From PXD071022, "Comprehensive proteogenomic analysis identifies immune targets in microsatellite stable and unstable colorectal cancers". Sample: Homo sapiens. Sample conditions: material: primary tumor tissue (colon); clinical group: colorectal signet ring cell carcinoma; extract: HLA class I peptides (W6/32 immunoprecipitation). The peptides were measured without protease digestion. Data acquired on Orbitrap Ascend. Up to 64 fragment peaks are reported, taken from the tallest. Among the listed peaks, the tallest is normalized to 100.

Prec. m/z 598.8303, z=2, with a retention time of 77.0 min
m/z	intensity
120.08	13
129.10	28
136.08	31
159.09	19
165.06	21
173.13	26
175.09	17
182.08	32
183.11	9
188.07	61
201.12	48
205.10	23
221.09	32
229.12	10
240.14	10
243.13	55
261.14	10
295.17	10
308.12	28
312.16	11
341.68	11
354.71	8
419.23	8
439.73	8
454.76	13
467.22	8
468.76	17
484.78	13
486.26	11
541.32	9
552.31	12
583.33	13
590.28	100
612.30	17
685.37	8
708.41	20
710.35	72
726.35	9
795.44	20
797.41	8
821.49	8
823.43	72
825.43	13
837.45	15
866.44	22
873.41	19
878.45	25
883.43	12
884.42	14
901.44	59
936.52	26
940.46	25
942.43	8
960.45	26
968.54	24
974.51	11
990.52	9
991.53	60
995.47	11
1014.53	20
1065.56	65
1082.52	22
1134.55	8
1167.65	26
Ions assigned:
  261.14 y2
  968.54 y8
  484.78 y8++
  541.32 y9++
  229.12 b2
  486.26 b4
  710.35 b6
  823.43 b7
  936.52 b8
  468.76 b8++
  1065.56 b9
  243.13 y2-H2O
  201.12 a2
  795.44 a7
  467.22 internal-ESHL
Possible sequences:
1) DIKESHLIEL - 0.99
Elemental formula: C53H89N13O18; Theoretical neutral mass: 1195.6449 Da; Bonds covered: 7 of 9; Protein: SAM domain-containing protein SAMSN-1 (SAMSN1, Q9NSI8); Protein positions: 275-284; Measured neutral mass: 1195.646 Da
Probable co-eluting peptide: LSEWQKELY (2+), giving y1 182.08, y2 295.17, y4 552.31, y6 866.44, b7 901.44, b8 1014.53, y8 1082.52